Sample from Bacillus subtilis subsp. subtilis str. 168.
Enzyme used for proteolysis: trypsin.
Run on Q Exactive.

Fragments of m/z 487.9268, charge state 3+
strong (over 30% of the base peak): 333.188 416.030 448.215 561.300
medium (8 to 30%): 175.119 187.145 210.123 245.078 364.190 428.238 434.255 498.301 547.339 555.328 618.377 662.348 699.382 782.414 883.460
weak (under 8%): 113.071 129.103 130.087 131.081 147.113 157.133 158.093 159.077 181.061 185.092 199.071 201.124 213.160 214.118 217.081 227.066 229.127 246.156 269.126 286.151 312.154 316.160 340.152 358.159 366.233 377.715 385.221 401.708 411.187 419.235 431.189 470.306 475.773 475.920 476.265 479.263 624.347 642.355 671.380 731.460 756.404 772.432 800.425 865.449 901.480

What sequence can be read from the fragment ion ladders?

The neutral mass calculated from the precursor m/z 487.9268 and charge 3+ is 1460.759 Da.

Take water plus a proton (19.018) as the start and read the y series from the C-terminus:
y1 175.119: +156.101 = R
y2 246.156: +71.037 = A
y3 333.188: +87.032 = S
y4 448.215: +115.027 = D
y5 561.300: +113.085 = L/I
y6 662.348: +101.048 = T
MH+ minus the last y ion: 799.42 = an unread stretch

Beginning at a proton (1.007), read the b ions from the N-terminus:
b2 286.151: +285.144 = possibly E + R, or V + W (order not shown)
b3 385.221: +99.070 = V
b4 498.301: +113.080 = L/I
b5 555.328: +57.027 = G
b6 642.355: +87.027 = S
b7 699.382: +57.027 = G
b8 800.425: +101.043 = T
b9 901.480: +101.055 = T

Sequence with mass gaps: [gap 285.144]VLGSGTTLDSAR. Leu and Ile weigh the same, so both are written L.

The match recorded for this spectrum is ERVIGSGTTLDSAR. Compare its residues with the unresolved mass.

- ER: calculated 285.144, observed 285.144
Total: 1460.758 Da calculated, 1460.759 Da from the precursor.

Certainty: 99%
Peaks accounted for:
448.215 y4
561.300 y5
333.188 y3
662.348 y6
699.382 b7
883.460 b9-H2O
175.119 y1
555.328 b5
782.414 b8-H2O
498.301 b4
800.425 b8
624.347 b6-H2O
671.380 a7
229.127 y2-NH3
158.093 y1-NH3
286.151 b2
772.432 a8
642.355 b6
159.077 int(GT)
246.156 y2
269.126 b2-NH3
470.306 a4
901.480 b9
431.189 y4-NH3
131.081 int(GT-CO)
401.708 y8-H2O++
385.221 b3
316.160 y3-NH3
213.160 int(VI)